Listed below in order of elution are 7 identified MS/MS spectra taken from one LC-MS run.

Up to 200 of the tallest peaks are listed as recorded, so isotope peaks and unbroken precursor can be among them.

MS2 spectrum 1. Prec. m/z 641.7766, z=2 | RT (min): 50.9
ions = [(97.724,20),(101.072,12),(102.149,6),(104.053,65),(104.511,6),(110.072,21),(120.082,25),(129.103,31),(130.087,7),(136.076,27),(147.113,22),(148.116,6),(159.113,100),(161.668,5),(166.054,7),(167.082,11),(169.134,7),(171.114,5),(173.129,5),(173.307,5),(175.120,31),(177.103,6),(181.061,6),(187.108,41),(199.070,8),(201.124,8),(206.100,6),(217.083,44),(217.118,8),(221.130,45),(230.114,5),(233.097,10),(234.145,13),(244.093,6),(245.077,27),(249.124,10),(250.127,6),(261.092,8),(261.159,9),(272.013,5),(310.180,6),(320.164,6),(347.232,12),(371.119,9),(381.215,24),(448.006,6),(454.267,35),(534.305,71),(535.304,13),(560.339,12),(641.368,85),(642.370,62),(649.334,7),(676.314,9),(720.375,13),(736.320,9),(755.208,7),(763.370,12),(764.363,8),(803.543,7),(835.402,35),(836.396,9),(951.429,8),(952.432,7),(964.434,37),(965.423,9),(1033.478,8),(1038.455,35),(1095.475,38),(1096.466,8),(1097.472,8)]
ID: DESGMNDPYVR, 99%
Residues whose order the peaks leave open: D1-E2, G4-M5, P8-V10
Fragment matches: 104.053 imm. M, 136.076 imm. Y, 175.120 y1, 217.083 a2, 245.077 b2, 371.119 b4-H2O, 534.305 y4, 535.304 y4+i, 649.334 y5, 763.370 y6, 951.429 y8, 952.432 y8+i, 1038.455 y9

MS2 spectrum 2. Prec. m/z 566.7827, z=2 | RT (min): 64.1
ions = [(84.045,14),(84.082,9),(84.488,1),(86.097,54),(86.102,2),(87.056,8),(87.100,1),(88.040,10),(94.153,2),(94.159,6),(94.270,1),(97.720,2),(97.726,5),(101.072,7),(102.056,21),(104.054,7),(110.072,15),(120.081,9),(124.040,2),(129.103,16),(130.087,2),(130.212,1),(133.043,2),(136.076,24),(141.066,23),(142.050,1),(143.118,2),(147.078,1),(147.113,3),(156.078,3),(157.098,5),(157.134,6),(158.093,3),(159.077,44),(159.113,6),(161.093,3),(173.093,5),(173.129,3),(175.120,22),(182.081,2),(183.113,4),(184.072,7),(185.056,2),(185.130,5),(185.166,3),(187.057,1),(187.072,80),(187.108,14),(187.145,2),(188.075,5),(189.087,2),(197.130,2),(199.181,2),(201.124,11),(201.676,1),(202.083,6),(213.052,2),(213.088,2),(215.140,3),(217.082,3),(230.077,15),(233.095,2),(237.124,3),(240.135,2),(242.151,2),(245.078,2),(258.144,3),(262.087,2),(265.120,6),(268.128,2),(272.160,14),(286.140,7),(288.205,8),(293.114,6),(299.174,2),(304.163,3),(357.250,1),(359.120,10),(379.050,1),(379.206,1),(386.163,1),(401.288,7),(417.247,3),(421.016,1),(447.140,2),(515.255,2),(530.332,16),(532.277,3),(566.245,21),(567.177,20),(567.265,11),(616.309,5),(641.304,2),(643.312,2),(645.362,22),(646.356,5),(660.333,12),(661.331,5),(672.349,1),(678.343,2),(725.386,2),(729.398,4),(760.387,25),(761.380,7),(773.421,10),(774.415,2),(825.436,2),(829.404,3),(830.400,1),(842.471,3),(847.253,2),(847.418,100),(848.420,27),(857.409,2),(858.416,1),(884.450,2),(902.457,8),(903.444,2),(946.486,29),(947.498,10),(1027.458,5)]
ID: GEVSDDELLR, 99%
From protein: Uncharacterized protein (NEMVEDRAFT_v1g243534, A7S8C3)
Location: 381-390
Protein's organism: Nematostella vectensis
Residues whose order the peaks leave open: G1-E2
Fragment matches: 84.045 imm. E-H2O, 86.097 imm. L/I, 87.100 imm. L/I+i, 88.040 imm. D, 102.056 imm. E, 158.093 y1-NH3, 159.077 a2, 159.113 internal-VS-CO, 175.120 y1, 187.072 b2, 187.108 internal-VS, 188.075 b2+i, 217.082 internal-DE-CO, 245.078 internal-DE, 258.144 a3, 268.128 b3-H2O, 286.140 b3, 288.205 y2, 401.288 y3, 447.140 internal-SDDE, 530.332 y4, 645.362 y5, 760.387 y6, 829.404 y7-H2O, 830.400 y7-H2O+i, 847.418 y7, 848.420 y7+i, 946.486 y8, 947.498 y8+i

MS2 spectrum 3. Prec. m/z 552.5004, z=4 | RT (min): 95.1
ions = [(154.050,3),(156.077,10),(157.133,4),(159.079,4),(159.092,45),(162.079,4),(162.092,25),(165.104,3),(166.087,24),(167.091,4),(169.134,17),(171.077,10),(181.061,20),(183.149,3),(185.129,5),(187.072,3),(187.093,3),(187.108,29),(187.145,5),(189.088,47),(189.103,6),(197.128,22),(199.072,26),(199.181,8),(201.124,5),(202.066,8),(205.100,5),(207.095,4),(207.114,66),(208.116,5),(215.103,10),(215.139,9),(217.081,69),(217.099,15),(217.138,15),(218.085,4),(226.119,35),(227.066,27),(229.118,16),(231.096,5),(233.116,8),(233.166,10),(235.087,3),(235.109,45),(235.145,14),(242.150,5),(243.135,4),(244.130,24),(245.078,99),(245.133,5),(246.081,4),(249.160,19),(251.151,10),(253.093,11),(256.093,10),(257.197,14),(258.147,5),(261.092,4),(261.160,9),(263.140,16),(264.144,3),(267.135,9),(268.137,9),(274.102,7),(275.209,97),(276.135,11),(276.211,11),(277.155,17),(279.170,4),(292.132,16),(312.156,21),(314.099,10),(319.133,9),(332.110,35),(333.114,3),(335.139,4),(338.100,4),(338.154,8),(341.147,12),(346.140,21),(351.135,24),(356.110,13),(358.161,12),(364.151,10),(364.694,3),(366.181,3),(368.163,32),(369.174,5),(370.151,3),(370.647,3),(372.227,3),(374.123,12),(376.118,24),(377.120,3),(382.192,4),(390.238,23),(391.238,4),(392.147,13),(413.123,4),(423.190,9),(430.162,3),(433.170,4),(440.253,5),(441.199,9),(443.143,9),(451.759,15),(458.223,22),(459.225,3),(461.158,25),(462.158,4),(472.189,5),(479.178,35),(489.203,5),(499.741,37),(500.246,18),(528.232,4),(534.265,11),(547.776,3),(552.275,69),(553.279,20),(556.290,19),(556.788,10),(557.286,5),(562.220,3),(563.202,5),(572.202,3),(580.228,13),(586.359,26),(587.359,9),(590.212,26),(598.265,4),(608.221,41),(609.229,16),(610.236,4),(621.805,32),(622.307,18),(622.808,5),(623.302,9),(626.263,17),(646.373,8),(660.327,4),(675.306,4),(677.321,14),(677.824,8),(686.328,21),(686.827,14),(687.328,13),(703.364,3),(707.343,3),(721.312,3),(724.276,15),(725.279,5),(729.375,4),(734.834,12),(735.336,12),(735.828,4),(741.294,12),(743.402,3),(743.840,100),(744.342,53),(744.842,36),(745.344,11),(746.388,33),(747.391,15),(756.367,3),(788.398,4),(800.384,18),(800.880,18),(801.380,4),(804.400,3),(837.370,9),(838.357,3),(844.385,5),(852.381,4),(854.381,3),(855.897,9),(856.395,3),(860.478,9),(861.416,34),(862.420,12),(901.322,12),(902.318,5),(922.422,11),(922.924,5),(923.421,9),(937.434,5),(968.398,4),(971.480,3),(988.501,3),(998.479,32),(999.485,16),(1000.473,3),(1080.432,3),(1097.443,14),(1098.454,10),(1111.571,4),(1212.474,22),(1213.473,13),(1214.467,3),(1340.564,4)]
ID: FSEDEIDEMLHDC[Carbamidomethyl]PVDKK, 99%
From protein: EF-hand domain-containing protein (NEMVEDRAFT_v1g163008, A7RUX1)
Location: 134-151
Protein's organism: Nematostella vectensis
Residues whose order the peaks leave open: F1-S2, P14-V15
Fragment matches: 169.134 internal-PV-CO, 187.108 y3-NH3^2, 189.088 internal-SE-CO, 197.128 internal-PV, 199.072 internal-SE-H2O, 201.124 internal-ID-CO, 207.114 a2, 208.116 a2+i, 215.103 internal-VD, 215.139 internal-EI-CO, 217.081 internal-SE, 217.099 b2-H2O, 217.138 internal-ML-CO, 218.085 internal-SE+i, 227.066 internal-ED-H2O, 229.118 internal-ID, 235.109 b2, 243.135 internal-EI, 244.130 internal-DK, 245.078 internal-ED, 245.133 internal-ML, 246.081 internal-ED+i, 251.151 internal-LH, 253.093 internal-HD, 257.197 y2-H2O, 261.092 internal-EM, 275.209 y2, 276.211 y2+i, 312.156 internal-PVD, 314.099 internal-SED-H2O, 332.110 internal-SED, 333.114 internal-SED+i, 346.140 b3-H2O, 356.110 internal-EDE-H2O, 358.161 internal-DEI, 364.151 b3, 364.694 y6-H2O^2, 366.181 internal-LHD, 372.227 y3-H2O, 374.123 internal-EDE, 376.118 internal-DEM, 377.120 internal-DEM+i, 382.192 internal-MLH, 390.238 y3, 391.238 y3+i, 413.123 internal-HDC[Carbamidomethyl], 440.253 internal-PVDK, 472.189 internal-DC[Carbamidomethyl]PV, 479.178 b4, 489.203 internal-IDEM, 499.741 y8^2, 500.246 y8^2+i, 547.776 y9-NH3^2, 556.290 y9^2, 556.788 y9^2+i, 557.286 y9^2+2i, 580.228 a5, 586.359 y5, 587.359 y5+i, 590.212 b5-H2O, 608.221 b5, 609.229 b5+i, 610.236 b5+2i, 621.805 y10^2, 622.307 y10^2+i, 622.808 y10^2+2i, 677.321 y11-H2O^2, 677.824 y11-H2O^2+i, 686.328 y11^2, 686.827 y11^2+i, 687.328 y11^2+2i, 721.312 b6, 734.834 y12-H2O^2, 735.336 y12-NH3^2, 743.840 y12^2, 744.342 y12^2+i, 744.842 y12^2+2i, 745.344 y12^2+3i, 746.388 y6, 747.391 y6+i, 800.384 y13^2, 800.880 y13^2+i, 801.380 y13^2+2i, 844.385 y7-NH3, 855.897 y14-H2O^2, 856.395 y14-H2O^2+i, 861.416 y7, 862.420 y7+i, 922.422 y15^2, 922.924 y15^2+i, 923.421 y15^2+2i, 998.479 y8, 999.485 y8+i, 1111.571 y9

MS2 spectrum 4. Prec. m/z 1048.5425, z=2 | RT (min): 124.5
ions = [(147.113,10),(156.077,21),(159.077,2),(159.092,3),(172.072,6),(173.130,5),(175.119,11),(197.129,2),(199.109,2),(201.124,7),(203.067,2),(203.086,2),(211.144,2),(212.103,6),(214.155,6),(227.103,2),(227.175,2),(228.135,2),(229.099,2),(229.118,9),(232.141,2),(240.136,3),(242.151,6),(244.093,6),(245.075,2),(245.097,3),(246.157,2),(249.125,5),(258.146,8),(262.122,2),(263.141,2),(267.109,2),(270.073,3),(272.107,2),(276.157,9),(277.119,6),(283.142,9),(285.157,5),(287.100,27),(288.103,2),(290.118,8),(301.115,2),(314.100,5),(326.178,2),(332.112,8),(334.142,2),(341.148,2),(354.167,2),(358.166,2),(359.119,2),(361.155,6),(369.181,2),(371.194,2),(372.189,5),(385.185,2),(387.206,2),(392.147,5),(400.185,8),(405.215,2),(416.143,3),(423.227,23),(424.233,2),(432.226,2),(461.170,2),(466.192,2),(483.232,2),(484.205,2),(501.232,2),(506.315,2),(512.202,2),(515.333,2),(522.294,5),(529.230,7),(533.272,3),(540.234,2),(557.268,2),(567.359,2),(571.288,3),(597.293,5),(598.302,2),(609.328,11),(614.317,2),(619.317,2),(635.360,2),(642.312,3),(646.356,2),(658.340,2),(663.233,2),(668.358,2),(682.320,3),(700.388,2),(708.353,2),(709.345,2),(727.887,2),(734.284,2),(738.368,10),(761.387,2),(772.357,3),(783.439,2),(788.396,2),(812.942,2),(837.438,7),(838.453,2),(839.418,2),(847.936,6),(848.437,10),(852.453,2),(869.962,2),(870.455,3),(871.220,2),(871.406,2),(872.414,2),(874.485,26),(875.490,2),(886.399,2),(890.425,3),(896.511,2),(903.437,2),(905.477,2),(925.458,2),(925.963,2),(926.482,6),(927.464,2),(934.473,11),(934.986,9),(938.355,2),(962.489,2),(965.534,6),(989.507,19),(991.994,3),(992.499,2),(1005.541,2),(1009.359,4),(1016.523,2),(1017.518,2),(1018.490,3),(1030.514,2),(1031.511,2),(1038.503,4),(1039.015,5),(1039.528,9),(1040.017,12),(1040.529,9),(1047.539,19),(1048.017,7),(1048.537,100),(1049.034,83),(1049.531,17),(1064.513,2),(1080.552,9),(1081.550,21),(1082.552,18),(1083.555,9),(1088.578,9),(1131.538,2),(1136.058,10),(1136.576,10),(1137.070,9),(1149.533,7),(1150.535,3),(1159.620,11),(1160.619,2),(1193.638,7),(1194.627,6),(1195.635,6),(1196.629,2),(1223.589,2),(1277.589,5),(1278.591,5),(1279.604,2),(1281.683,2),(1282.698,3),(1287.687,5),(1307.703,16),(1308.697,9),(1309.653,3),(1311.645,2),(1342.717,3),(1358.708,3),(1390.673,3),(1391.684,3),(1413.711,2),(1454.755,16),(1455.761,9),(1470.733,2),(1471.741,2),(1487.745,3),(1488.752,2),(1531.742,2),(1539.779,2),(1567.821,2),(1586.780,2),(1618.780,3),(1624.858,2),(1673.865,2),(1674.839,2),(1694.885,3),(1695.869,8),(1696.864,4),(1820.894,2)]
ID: LDENGLFNIDKVESVFEK, 99%
From protein: Hypoxia up-regulated protein 1 (NEMVEDRAFT_v1g172038, A7SM46)
Location: 543-560
Protein's organism: Nematostella vectensis
Residues whose order the peaks leave open: none
Fragment matches: 147.113 y1, 201.124 a2, 229.118 b2, 258.146 y2-H2O, 276.157 y2, 285.157 internal-NGL, 301.115 internal-ENG, 358.166 b3, 359.119 internal-DEN, 405.215 y3-H2O, 416.143 internal-DENG, 423.227 y3, 424.233 y3+i, 432.226 internal-NGLF, 501.232 a5, 512.202 b5-NH3, 522.294 y4, 529.230 b5, 609.328 y5, 614.317 a6, 642.312 b6, 727.887 y12^2, 738.368 y6, 772.357 b7-NH3, 812.942 y14^2, 837.438 y7, 869.962 y15^2, 886.399 b8-NH3, 903.437 b8, 925.458 y16-H2O^2, 925.963 y16-NH3^2, 934.473 y16^2, 965.534 y8, 991.994 y17^2, 992.499 y17^2+i, 1016.523 b9, 1017.518 b9+i, 1039.528 precursor-H2O^2, 1040.017 precursor-NH3^2, 1048.537 precursor^2, 1049.034 precursor^2+i, 1049.531 precursor^2+2i, 1080.552 y9, 1131.538 b10, 1193.638 y10, 1307.703 y11, 1308.697 y11+i, 1358.708 b12, 1454.755 y12, 1455.761 y12+i, 1470.733 b13-NH3, 1471.741 b13-NH3+i, 1487.745 b13, 1488.752 b13+i, 1567.821 y13, 1624.858 y14, 1673.865 b15, 1820.894 b16

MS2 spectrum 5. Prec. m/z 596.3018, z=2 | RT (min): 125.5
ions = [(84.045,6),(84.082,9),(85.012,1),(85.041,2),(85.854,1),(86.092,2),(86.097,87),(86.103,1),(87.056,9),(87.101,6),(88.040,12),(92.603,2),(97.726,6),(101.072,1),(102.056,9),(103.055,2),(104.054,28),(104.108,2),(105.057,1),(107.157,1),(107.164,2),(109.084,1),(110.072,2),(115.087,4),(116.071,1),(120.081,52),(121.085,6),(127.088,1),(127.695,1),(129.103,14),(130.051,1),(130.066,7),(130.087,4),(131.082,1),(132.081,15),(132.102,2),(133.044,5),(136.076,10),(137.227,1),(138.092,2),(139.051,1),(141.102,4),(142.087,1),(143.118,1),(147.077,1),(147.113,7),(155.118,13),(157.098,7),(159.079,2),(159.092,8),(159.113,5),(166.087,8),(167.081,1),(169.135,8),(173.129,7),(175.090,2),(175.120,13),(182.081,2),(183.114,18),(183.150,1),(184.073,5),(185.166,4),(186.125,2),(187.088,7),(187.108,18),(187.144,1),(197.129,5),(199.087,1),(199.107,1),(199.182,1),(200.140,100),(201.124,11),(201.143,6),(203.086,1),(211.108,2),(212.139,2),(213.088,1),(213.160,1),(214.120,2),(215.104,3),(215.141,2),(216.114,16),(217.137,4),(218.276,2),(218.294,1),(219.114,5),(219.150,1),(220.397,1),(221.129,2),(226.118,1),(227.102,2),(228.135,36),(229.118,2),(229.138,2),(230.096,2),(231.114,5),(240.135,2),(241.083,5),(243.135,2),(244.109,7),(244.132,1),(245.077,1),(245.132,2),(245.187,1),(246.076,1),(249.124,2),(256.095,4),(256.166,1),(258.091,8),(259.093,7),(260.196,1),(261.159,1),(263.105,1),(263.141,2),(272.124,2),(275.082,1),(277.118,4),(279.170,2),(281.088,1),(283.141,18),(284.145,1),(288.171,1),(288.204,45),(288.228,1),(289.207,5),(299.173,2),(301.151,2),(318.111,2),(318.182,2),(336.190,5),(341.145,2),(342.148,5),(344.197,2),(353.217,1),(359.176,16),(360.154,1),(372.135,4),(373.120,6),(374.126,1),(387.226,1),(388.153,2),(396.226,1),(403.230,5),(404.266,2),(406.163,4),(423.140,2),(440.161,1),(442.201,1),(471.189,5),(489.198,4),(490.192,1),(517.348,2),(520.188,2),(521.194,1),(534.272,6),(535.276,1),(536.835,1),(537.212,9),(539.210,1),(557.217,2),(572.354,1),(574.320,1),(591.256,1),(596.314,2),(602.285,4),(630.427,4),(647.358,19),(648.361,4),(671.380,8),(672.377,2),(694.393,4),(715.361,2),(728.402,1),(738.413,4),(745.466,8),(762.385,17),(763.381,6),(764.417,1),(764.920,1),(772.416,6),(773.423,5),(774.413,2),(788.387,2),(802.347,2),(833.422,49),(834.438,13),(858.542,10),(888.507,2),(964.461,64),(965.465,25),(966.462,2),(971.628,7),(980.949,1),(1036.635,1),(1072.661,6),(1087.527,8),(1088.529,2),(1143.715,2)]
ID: NLMADLMDLR, 99%
From protein: All-trans-retinol 13,14-reductase (NEMVEDRAFT_v1g183264, A7RY06)
Location: 611-620
Protein's organism: Nematostella vectensis
Residues whose order the peaks leave open: N1-L2
Fragment matches: 86.097 imm. L/I, 87.056 a1, 87.101 imm. L/I+i, 88.040 imm. D, 104.054 imm. M, 105.057 imm. M+i, 175.090 internal-MA-CO, 175.120 y1, 200.140 a2, 201.124 internal-DL-CO, 201.143 a2+i, 203.086 internal-MA, 211.108 b2-NH3, 217.137 internal-LM-CO, 228.135 b2, 229.118 internal-DL, 229.138 b2+i, 245.132 internal-LM, 288.204 y2, 289.207 y2+i, 318.111 internal-MAD, 342.148 b3-NH3, 359.176 b3, 403.230 y3, 534.272 y4, 535.276 y4+i, 647.358 y5, 648.361 y5+i, 762.385 y6, 833.422 y7, 964.461 y8, 965.465 y8+i, 966.462 y8+2i

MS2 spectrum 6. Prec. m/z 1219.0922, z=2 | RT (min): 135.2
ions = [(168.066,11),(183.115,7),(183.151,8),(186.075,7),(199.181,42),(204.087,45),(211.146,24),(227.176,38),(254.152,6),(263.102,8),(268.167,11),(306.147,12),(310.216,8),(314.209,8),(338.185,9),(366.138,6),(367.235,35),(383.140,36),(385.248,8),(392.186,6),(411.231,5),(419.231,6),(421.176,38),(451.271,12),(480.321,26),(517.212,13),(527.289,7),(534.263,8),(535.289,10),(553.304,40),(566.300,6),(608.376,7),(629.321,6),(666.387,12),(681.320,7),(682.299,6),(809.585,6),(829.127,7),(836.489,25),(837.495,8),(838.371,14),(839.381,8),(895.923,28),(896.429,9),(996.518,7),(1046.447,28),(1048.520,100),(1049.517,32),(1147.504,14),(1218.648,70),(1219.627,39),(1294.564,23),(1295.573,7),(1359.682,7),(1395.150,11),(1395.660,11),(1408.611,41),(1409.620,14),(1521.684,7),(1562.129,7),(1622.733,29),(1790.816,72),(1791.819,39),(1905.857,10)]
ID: IISAFDPATLNFTSYDDDIYR, 99%
Residues whose order the peaks leave open: P7-A8, S14-D16, Y20-R21
Fragment matches: 199.181 a2, 227.176 b2, 263.102 internal-FD, 306.147 internal-SAF, 314.209 b3, 338.185 y2, 367.235 b4-H2O, 385.248 b4, 392.186 internal-DIY, 419.231 internal-ISAF, 421.176 internal-SAFD, 451.271 y3, 566.300 y4, 629.321 b6-H2O, 681.320 y5, 838.371 y14-H2O^2, 895.923 y15^2, 896.429 y15^2+i, 1046.447 y8, 1147.504 y9, 1294.564 y10, 1295.573 y10+i, 1408.611 y11, 1409.620 y11+i, 1521.684 y12, 1622.733 y13, 1790.816 y15, 1791.819 y15+i, 1905.857 y16

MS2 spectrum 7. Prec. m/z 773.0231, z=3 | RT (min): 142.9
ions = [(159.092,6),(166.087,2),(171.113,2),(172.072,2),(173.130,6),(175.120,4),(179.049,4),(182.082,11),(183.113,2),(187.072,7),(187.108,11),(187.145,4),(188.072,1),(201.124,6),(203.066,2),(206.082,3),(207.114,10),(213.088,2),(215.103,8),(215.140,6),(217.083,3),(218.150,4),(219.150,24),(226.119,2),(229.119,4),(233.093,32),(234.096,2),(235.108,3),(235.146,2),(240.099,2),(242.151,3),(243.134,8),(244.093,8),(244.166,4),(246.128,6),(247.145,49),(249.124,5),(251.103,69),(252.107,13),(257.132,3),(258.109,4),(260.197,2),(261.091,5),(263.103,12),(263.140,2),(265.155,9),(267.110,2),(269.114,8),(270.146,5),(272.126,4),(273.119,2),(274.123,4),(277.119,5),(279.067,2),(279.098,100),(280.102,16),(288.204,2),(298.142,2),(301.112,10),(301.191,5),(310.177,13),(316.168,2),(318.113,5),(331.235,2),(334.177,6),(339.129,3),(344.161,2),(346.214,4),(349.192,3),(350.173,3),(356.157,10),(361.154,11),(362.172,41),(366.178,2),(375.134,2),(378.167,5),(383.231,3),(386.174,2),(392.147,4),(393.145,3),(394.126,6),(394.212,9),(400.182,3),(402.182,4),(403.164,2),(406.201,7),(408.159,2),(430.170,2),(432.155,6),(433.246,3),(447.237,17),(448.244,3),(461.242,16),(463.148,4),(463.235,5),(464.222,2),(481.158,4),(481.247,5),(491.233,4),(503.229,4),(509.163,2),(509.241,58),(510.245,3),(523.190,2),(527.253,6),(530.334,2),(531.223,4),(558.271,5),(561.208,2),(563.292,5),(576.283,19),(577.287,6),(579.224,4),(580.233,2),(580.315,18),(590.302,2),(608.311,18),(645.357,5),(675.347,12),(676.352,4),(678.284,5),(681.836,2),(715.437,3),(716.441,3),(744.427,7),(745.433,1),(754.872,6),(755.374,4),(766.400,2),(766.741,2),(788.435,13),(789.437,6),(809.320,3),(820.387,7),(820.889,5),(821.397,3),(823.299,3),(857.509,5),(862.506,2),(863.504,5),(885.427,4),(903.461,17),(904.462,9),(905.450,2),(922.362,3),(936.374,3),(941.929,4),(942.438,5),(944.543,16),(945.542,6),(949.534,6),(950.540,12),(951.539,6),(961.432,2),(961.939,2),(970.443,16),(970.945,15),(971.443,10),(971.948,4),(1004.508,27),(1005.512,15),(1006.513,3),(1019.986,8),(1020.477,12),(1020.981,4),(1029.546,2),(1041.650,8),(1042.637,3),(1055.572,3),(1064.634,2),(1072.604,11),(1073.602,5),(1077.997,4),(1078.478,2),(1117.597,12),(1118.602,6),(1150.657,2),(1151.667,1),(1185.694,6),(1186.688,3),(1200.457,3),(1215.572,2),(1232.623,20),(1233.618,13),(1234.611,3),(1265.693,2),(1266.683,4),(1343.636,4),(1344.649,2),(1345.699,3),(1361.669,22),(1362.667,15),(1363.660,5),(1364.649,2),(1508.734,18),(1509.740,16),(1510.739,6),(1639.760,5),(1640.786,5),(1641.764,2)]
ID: YDVGGGEMFEDLTDLVEHYK, 99%
From protein: SH2 domain-containing protein (NEMVEDRAFT_v1g8255, A7T4V9)
Location: 2-21
Protein's organism: Nematostella vectensis
Residues whose order the peaks leave open: Y1-D2, G5-E7, Y19-K20
Fragment matches: 172.072 internal-GGG, 244.093 internal-GGE, 251.103 a2, 252.107 a2+i, 261.091 b2-H2O, 272.126 internal-DVG, 279.098 b2, 280.102 b2+i, 310.177 y2, 318.113 internal-GEM, 350.173 a3, 366.178 internal-VEH, 375.134 internal-GGEM, 378.167 b3, 392.147 internal-FED, 408.159 internal-EMF, 447.237 y3, 448.244 y3+i, 523.190 internal-MFED, 531.223 b6-H2O, 558.271 y4-H2O, 576.283 y4, 577.287 y4+i, 675.347 y5, 676.352 y5+i, 678.284 b7, 754.872 y12^2, 755.374 y12^2+i, 788.435 y6, 789.437 y6+i, 809.320 b8, 820.387 y13^2, 820.889 y13^2+i, 821.397 y13^2+2i, 903.461 y7, 904.462 y7+i, 941.929 y16^2, 942.438 y16^2+i, 961.432 y17-H2O^2, 961.939 y17-H2O^2+i, 970.443 y17^2, 970.945 y17^2+i, 971.443 y17^2+2i, 971.948 y17^2+3i, 1004.508 y8, 1005.512 y8+i, 1006.513 y8+2i, 1019.986 y18^2, 1117.597 y9, 1118.602 y9+i, 1200.457 b11, 1232.623 y10, 1233.618 y10+i, 1234.611 y10+2i, 1343.636 y11-H2O, 1344.649 y11-H2O+i, 1361.669 y11, 1362.667 y11+i, 1363.660 y11+2i, 1508.734 y12, 1509.740 y12+i, 1510.739 y12+2i, 1639.760 y13

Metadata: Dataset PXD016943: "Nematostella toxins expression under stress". Sample organism: Nematostella vectensis. The study asks how abiotic stress affects venom (toxin) production in the sea anemone Nematostella vectensis from populations along a latitudinal cline. For proteomics, female polyps from a Massachusetts and a North Carolina population were exposed to a combined stress (heat, salinity, UV) or kept at control conditions, and their proteomes were compared by label-free quantification, with control and stress samples run in pairs and technical triplicates. Sample conditions: material: whole polyps (3 females pooled); strain: North Carolina population; treatment: control (20 °C, normal conditions). Peptides were produced with trypsin as the protease. MS2 spectra: HCD, acquired on Q Exactive.